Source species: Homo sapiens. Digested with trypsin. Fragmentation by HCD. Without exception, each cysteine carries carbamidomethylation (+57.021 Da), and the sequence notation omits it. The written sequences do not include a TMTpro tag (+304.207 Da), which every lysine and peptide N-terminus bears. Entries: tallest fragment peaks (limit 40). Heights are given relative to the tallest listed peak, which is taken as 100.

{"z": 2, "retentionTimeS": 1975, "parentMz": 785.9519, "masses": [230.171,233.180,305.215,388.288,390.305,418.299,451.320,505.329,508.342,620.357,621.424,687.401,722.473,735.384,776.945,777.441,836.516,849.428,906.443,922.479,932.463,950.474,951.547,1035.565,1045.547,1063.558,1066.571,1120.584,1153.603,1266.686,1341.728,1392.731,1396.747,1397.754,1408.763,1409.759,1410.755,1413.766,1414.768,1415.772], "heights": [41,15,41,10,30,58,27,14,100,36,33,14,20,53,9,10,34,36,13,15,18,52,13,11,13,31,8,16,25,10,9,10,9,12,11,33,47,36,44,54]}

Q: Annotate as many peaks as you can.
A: cleaved tag = 305.215, a1 = 390.305, b1 = 418.299, y1 = 451.320, b2 = 505.329, y2 = 508.342, b3 = 620.357, y3 = 621.424, y4 = 722.473, b4 = 735.384, prec-H2O²⁺ = 776.945, prec-NH3²⁺ = 777.441, y5 = 836.516, b5 = 849.428, a6 = 922.479, b6-H2O = 932.463, b6 = 950.474, y6 = 951.547, a7 = 1035.565, b7-H2O = 1045.547, b7 = 1063.558, y7 = 1066.571, b8 = 1120.584, y8 = 1153.603

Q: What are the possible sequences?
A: LSDDNTIGK 0.99